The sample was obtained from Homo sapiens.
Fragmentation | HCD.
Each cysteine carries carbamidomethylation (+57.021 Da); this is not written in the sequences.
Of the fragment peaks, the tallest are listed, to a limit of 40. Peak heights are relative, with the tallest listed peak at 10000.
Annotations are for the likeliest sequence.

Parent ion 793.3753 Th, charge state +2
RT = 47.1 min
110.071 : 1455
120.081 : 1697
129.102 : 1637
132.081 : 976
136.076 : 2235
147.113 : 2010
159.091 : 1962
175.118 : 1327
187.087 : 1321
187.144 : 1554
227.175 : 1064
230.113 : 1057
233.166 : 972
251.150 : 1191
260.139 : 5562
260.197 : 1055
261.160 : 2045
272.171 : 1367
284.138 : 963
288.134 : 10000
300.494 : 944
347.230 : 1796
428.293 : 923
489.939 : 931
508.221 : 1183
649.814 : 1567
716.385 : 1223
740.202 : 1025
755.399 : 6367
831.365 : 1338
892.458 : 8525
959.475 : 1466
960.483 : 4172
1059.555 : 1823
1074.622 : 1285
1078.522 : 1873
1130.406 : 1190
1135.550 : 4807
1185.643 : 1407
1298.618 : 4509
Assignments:
110.071	imm. H
129.102	y_1-H2O
136.076	imm. Y
147.113	y_1
159.091	imm. W
260.139	a_2
260.197	y_2
288.134	b_2
347.230	y_3
508.221	b_4
649.814	y_11 2+
755.399	y_7
831.365	b_6
892.458	y_8
1078.522	y_9
1135.550	y_10
1298.618	y_11
Potential peptides:
* TWYGWHGSTYSLK | very high, 99%
Modifications: none; Chemical formula: C76H100N18O20; Matched intensity: 64%; Bonds covered: 8 of 12; Protein's organism: Homo sapiens